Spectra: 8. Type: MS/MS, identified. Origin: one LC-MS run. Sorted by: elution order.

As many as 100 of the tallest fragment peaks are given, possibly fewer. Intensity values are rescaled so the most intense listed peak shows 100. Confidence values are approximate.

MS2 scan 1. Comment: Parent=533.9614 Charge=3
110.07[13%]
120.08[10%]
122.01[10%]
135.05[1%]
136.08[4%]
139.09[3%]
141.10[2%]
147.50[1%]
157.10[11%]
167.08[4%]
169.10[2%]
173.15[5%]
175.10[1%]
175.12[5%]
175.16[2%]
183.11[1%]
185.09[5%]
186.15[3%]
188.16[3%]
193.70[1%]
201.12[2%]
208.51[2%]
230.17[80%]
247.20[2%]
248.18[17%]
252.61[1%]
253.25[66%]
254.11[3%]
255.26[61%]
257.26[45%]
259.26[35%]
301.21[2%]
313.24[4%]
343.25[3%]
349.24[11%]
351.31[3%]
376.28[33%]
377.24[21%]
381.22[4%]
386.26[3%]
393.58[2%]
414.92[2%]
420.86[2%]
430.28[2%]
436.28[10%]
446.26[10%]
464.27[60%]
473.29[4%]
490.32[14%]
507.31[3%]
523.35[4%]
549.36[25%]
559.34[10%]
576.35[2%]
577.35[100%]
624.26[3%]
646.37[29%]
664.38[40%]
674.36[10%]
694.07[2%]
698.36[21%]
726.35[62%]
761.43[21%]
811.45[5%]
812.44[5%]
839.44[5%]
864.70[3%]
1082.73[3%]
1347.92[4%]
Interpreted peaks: 120.08 [imm. F], 157.10 [internal-PS-CO], 167.08 [internal-PS-H2O], 183.11 [internal-SL-H2O], 185.09 [internal-PS], 201.12 [internal-SL], 230.17 [tag ion], 349.24 [a1], 376.28 [y1], 377.24 [b1], 381.22 [y5++], 436.28 [a2], 446.26 [b2-H2O], 464.27 [b2], 473.29 [y2-NH3], 490.32 [y2], 549.36 [a3], 559.34 [b3-H2O], 577.35 [b3], 646.37 [y4-H2O], 664.38 [y4], 698.36 [a4], 726.35 [b4], 761.43 [y5], 839.44 [b5]
Suggested sequence: [+229.1629]-FSLC[+45.9877]LPSSNK[+229.1629] (prob. 0.90)

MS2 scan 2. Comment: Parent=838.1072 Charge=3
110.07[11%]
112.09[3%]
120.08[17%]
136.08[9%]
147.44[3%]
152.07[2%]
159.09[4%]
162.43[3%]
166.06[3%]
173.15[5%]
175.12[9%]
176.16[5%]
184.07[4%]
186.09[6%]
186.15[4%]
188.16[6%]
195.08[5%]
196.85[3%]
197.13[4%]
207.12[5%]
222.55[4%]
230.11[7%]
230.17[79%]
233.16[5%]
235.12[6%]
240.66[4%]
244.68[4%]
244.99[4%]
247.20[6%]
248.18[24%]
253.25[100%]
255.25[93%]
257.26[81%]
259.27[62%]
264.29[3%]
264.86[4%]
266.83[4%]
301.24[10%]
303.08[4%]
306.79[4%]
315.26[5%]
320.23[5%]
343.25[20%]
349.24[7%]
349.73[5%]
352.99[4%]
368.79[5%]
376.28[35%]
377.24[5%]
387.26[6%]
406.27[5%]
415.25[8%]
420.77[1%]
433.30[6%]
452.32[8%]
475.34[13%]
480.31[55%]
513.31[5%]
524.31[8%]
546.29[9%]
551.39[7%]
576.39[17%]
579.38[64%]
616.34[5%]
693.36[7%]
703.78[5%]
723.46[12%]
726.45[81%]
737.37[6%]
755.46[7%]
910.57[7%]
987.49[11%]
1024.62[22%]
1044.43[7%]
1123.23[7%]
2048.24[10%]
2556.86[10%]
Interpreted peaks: 110.07 [imm. H], 120.08 [imm. F], 230.17 [tag ion], 240.66 [b2++], 315.26 [a1], 343.25 [b1], 376.28 [y1], 452.32 [a2], 475.34 [y2], 480.31 [b2], 551.39 [a3], 576.39 [y3], 579.38 [b3], 723.46 [y4], 726.45 [b4], 910.57 [b6], 987.49 [y6], 1024.62 [b7]
Suggested sequence: [+229.1629]-LHVFLANNSTQAC[+45.9877]DFTVK[+229.1629] (prob. 0.90)

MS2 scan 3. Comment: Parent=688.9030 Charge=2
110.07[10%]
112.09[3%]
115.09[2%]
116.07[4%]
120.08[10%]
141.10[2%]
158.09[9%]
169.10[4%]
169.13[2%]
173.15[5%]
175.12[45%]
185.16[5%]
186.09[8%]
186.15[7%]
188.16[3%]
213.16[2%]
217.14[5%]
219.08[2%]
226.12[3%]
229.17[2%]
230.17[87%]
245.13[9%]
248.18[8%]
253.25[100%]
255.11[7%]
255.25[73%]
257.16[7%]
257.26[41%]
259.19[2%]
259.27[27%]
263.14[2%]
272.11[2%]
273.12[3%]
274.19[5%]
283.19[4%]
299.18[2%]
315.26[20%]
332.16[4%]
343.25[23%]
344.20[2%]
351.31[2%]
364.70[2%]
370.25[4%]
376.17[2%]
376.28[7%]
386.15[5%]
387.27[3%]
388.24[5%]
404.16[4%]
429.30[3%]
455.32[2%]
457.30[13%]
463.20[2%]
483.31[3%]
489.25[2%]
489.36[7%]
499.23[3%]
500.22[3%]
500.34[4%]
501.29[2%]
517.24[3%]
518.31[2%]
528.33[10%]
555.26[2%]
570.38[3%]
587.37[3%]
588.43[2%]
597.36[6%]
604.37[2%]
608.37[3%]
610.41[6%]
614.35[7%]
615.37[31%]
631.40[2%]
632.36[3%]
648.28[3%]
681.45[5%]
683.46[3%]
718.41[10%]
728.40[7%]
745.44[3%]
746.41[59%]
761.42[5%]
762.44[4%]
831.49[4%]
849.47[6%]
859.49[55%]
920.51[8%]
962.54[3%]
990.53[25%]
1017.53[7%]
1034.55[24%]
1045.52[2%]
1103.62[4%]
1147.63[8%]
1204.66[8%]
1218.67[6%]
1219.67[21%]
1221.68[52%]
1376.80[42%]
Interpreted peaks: 112.09 [imm. R-NH3], 158.09 [y1-NH3], 175.12 [y1], 230.17 [tag ion], 255.11 [internal-NAS-H2O], 257.16 [y2-NH3], 273.12 [internal-NAS], 274.19 [y2], 315.26 [a1], 332.16 [internal-SML], 343.25 [b1], 344.20 [internal-MLV], 370.25 [y3-NH3], 376.17 [internal-MLM], 387.27 [y3], 404.16 [internal-NASM], 429.30 [a2], 457.30 [b2], 463.20 [internal-SMLM], 500.34 [a3], 501.29 [y4-NH3], 518.31 [y4], 528.33 [b3], 587.37 [a4], 597.36 [b4-H2O], 615.37 [b4], 631.40 [y5], 718.41 [a5], 728.40 [b5-H2O], 746.41 [b5], 762.44 [y6], 831.49 [a6], 849.47 [y7], 859.49 [b6], 920.51 [y8], 962.54 [a7], 990.53 [b7], 1017.53 [y9-NH3], 1034.55 [y9], 1103.62 [b8], 1376.80 [parent]
Suggested sequence: [+229.1629]-INASMLMLVR (prob. 0.99)
Stretches of unproven order: none

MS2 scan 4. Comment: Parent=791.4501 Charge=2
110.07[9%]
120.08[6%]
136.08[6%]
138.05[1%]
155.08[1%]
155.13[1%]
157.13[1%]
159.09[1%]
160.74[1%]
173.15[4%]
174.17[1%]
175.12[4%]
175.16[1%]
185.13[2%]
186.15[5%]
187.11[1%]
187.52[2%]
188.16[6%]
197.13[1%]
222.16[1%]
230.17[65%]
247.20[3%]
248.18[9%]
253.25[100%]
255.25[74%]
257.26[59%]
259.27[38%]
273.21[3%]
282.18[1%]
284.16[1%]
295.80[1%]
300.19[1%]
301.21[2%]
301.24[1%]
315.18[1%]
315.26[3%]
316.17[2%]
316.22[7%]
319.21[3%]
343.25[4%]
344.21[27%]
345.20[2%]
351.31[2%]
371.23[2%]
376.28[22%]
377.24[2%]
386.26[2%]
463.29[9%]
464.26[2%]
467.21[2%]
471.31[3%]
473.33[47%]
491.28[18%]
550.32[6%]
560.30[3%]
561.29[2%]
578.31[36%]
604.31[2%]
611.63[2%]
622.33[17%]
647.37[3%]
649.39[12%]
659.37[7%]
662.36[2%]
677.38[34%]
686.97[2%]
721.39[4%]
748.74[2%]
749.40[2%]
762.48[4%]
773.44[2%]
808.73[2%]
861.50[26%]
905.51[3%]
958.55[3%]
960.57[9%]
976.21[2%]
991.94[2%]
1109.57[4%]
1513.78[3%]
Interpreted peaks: 120.08 [imm. F], 230.17 [tag ion], 282.18 [internal-SVI-H2O], 300.19 [internal-SVI], 316.22 [a1], 344.21 [b1], 371.23 [internal-SVIA], 376.28 [y1], 463.29 [a2], 473.33 [y2], 491.28 [b2], 550.32 [a3], 560.30 [b3-H2O], 561.29 [b3-NH3], 578.31 [b3], 604.31 [y3-H2O], 622.33 [y3], 649.39 [a4], 659.37 [b4-H2O], 677.38 [b4], 721.39 [y4], 773.44 [b5-NH3], 861.50 [b6], 905.51 [y6], 960.57 [b7], 1109.57 [b8]
Suggested sequence: [+229.1629]-NFSVIAVC[+45.9877]PK[+229.1629] (prob. 0.90)

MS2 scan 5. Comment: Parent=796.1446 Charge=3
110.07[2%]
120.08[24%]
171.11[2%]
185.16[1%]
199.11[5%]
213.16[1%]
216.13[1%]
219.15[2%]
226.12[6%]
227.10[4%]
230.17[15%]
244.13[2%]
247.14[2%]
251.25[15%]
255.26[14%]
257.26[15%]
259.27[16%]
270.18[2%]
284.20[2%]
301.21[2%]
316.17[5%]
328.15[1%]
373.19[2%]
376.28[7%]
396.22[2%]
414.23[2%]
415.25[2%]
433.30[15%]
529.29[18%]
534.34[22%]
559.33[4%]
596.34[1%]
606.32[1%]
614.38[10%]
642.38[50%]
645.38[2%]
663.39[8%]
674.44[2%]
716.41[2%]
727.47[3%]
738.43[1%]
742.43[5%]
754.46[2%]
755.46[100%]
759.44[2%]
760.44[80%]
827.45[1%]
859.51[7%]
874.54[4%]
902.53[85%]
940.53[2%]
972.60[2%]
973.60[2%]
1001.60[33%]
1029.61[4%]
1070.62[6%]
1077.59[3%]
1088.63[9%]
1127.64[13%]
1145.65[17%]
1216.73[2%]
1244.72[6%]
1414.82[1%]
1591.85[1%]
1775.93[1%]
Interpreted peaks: 120.08 [imm. F], 171.11 [internal-LG], 185.16 [internal-VL-CO], 199.11 [internal-PE-CO], 213.16 [internal-VL], 219.15 [internal-FV-CO], 226.12 [internal-VSG-H2O], 227.10 [internal-PE], 230.17 [tag ion], 244.13 [internal-VSG], 247.14 [internal-FV], 270.18 [internal-GVL], 284.20 [internal-LGL], 301.21 [b1], 328.15 [internal-PET], 376.28 [y1], 415.25 [b2], 433.30 [y2], 529.29 [b3], 534.34 [y3], 614.38 [a4], 642.38 [b4], 645.38 [y4-H2O], 663.39 [y4], 727.47 [a5], 738.43 [b5-NH3], 742.43 [y5-H2O], 755.46 [b5], 760.44 [y5], 859.51 [y6], 874.54 [a6], 902.53 [b6], 972.60 [y7], 973.60 [a7], 1001.60 [b7], 1029.61 [y8], 1070.62 [b8-H2O], 1088.63 [b8], 1127.64 [b9-H2O], 1145.65 [b9], 1216.73 [a10], 1244.72 [b10], 1414.82 [b12]
Suggested sequence: [+229.1629]-ANNLLFVSGVLGLVPETGK[+229.1629] (prob. 0.99)
Stretches of unproven order: none
Probably co-isolated: [+229.1629]-TIDPNGLHLPSFSPSPQLIFIIQGK[+229.1629]/4 at m/z 795.21, with 559.33 [b3], 674.44 [y4], 827.45 [b6], 940.53 [b7], 1077.59 [b8]

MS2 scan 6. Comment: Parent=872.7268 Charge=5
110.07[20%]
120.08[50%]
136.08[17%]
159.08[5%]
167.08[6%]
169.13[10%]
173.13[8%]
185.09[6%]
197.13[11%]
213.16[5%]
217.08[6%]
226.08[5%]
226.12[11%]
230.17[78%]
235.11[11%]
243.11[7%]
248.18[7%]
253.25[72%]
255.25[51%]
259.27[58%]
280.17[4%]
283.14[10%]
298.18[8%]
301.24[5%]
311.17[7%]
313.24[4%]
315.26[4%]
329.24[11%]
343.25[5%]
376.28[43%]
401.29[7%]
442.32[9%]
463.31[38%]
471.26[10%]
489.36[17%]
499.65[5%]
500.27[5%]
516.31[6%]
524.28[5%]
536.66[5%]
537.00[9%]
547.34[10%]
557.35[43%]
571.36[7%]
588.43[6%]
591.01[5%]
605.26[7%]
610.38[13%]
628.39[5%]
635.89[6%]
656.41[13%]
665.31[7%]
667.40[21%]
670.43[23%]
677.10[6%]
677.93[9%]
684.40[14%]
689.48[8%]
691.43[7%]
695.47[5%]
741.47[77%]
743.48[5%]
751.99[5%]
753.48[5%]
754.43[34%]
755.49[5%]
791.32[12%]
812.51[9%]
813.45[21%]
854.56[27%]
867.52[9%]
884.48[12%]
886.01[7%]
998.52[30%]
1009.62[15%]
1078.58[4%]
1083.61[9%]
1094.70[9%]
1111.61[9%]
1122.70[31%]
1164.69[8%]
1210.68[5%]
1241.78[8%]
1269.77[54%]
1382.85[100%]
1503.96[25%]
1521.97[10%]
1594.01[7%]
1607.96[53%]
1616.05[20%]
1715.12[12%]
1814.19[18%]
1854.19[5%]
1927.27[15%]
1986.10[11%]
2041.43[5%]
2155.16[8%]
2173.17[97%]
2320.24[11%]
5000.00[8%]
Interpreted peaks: 110.07 [imm. H], 120.08 [imm. F], 136.08 [imm. Y], 230.17 [tag ion], 376.28 [y1], 489.36 [y2], 536.66 [b10+++], 537.00 [b10+++ 13C], 588.43 [y3], 591.01 [b11+++], 605.26 [internal-PQYTD], 689.48 [y4], 743.48 [y10-NH3++], 751.99 [y10++], 886.01 [b11++], 1009.62 [b5], 1094.70 [a6], 1122.70 [b6], 1241.78 [a7], 1269.77 [b7], 1382.85 [b8], 1607.96 [b10], 1616.05 [y11], 1715.12 [y12], 1814.19 [y13], 1927.27 [y14], 2155.16 [b15-H2O], 2173.17 [b15], 2320.24 [b16]
Suggested sequence: [+229.1629]-SK[+229.1629]PHTLFLPQYTDADFILVVLNGK[+229.1629]ATLTVLK[+229.1629] (prob. 0.98)
Stretches of unproven order: S1-T5, P9-Q10, T12-D15, N22-L27

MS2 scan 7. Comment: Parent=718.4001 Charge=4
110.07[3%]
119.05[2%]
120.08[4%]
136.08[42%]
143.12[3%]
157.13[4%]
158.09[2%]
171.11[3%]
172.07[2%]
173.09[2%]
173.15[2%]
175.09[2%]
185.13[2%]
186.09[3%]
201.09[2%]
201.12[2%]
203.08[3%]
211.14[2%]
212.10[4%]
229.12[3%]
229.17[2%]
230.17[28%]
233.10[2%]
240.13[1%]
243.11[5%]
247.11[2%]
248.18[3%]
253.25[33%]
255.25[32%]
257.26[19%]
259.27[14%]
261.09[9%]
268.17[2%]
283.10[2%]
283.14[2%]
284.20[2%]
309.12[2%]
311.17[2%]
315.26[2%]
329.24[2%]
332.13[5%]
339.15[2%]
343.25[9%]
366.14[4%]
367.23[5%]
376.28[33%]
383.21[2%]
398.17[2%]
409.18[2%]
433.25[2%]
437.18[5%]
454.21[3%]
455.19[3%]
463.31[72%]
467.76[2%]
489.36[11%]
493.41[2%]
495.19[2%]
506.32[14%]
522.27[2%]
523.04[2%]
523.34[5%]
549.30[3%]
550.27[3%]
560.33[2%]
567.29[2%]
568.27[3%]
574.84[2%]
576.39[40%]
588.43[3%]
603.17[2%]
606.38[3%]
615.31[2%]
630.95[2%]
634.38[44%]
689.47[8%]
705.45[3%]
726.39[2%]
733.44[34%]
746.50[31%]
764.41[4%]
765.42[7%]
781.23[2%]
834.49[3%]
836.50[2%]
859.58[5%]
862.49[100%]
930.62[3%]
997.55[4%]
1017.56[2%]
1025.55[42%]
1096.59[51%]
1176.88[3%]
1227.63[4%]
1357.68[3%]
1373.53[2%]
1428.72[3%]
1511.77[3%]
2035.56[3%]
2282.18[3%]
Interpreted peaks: 136.08 [imm. Y], 143.12 [internal-IG-CO], 157.13 [internal-AI-CO], 158.09 [internal-NA-CO], 171.11 [internal-IG], 172.07 [internal-GN], 173.09 [internal-TA], 175.09 [internal-AM-CO], 185.13 [internal-AI], 186.09 [internal-NA], 201.09 [internal-EA], 201.12 [internal-LS], 203.08 [internal-AM], 229.12 [internal-VE], 230.17 [tag ion], 233.10 [internal-ME-CO], 243.11 [internal-GNA], 261.09 [internal-ME], 284.20 [internal-IGI], 315.26 [a1], 332.13 [internal-AME], 343.25 [b1], 376.28 [y1], 463.31 [y2], 495.19 [internal-EYAM], 506.32 [b2], 576.39 [y3], 606.38 [a3], 634.38 [b3], 689.47 [y4], 705.45 [a4], 733.44 [b4], 746.50 [y5], 834.49 [a5], 859.58 [y6], 862.49 [b5], 930.62 [y7], 997.55 [a6], 1025.55 [b6], 1096.59 [b7], 1227.63 [b8]
Suggested sequence: [+229.1629]-LYQVEYAMEAIGNAGTAIGILSK[+229.1629] (prob. 0.99)
Stretches of unproven order: E9-T16

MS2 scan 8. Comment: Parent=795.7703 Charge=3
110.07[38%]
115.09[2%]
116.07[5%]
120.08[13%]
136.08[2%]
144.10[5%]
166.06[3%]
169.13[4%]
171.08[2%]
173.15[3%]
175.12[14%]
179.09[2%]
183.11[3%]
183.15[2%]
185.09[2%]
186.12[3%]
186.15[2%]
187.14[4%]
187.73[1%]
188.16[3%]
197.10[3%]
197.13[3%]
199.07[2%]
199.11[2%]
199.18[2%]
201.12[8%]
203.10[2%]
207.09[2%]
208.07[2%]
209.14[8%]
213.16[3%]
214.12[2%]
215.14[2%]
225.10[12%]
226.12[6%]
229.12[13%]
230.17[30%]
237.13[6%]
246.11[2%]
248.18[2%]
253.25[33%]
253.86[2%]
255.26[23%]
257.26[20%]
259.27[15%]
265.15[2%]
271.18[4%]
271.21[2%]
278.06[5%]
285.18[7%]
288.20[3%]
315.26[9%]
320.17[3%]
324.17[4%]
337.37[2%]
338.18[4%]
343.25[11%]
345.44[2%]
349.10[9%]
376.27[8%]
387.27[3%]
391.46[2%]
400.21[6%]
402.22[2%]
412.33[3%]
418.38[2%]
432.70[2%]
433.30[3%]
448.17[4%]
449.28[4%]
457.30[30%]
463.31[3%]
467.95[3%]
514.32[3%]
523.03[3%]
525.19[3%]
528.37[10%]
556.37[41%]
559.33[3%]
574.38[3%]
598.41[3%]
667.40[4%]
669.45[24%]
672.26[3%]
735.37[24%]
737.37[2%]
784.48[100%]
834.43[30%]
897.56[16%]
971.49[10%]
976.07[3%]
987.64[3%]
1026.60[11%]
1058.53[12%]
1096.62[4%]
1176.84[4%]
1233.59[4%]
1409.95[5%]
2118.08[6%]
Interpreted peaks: 110.07 [imm. H], 175.12 [y1], 183.11 [internal-LS-H2O], 186.12 [internal-NV-CO], 187.14 [internal-TL-CO], 197.10 [internal-SH-CO], 197.13 [internal-TL-H2O], 201.12 [internal-LS], 207.09 [internal-SH-H2O], 209.14 [internal-HV-CO], 213.16 [internal-VI], 214.12 [internal-NV], 215.14 [internal-TL], 225.10 [internal-SH], 229.12 [internal-ID], 230.17 [tag ion], 237.13 [internal-HV], 271.18 [y2-NH3], 278.06 [internal-C[+45.9877]Q], 288.20 [y2], 315.26 [a1], 320.17 [internal-LSH-H2O], 324.17 [internal-SHV], 338.18 [internal-LSH], 343.25 [b1], 349.10 [internal-C[+45.9877]QA], 387.27 [y3], 448.17 [internal-VC[+45.9877]QA], 457.30 [b2], 528.37 [a3], 556.37 [b3], 669.45 [b4], 735.37 [y6], 784.48 [b5], 834.43 [y7], 897.56 [b6], 971.49 [y8], 1026.60 [b7], 1058.53 [y9], 1096.62 [b8-NH3]
Suggested sequence: [+229.1629]-INVIDIESTLSHVC[+45.9877]QAVLR (prob. 0.90)

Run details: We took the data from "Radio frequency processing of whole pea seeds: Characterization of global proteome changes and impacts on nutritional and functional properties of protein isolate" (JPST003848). Species of origin: Lathyrus oleraceus subsp. oleraceus. The proteins underwent trypsin digestion. Analysis was carried out on Q Exactive.